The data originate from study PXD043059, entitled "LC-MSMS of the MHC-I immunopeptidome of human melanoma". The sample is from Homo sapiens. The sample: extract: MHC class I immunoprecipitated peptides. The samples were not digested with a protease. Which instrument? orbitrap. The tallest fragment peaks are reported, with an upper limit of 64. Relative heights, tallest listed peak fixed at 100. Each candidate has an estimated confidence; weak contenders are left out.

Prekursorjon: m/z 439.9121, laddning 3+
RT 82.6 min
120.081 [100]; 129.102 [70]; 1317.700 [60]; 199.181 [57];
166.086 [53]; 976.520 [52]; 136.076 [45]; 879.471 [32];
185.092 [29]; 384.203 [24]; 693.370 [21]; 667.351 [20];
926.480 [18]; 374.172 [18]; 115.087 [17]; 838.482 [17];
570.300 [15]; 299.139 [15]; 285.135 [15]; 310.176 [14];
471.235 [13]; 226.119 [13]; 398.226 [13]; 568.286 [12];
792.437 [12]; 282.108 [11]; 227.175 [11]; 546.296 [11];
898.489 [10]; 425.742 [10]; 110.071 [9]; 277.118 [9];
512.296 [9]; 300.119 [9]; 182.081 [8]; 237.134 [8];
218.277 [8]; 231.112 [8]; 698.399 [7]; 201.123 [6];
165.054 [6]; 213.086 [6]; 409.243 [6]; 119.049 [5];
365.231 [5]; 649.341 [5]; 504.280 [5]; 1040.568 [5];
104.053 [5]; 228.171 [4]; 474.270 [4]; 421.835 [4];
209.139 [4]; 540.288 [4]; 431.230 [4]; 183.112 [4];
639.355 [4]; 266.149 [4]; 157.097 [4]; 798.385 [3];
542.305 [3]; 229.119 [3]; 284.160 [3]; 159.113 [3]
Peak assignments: {"110.071": "immonium H", "120.081": "immonium F", "136.076": "immonium Y", "182.081": "y1", "199.181": "a2", "227.175": "b2", "266.149": "int. PSV-H2O", "282.108": "int. DPS-H2O", "284.160": "int. PSV", "300.119": "int. DPS", "310.176": "y2", "365.231": "int. HVK", "384.203": "int. VFH", "409.243": "y3", "431.230": "y7-H2O++", "471.235": "int. SVFH", "512.296": "int. FHVK", "568.286": "int. PSVFH", "667.351": "int. PSVFHV", "693.370": "y5", "792.437": "y6", "879.471": "y7", "976.520": "y8"}
Ranked matches:
* LLDPSVFHVKY	almost certain, 99%
PTMs: none | Mass error: +1.2 ppm | Matched intensity: 49% | Bond coverage: 8 of 10 | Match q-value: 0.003 | Measured neutral mass: 1316.714 Da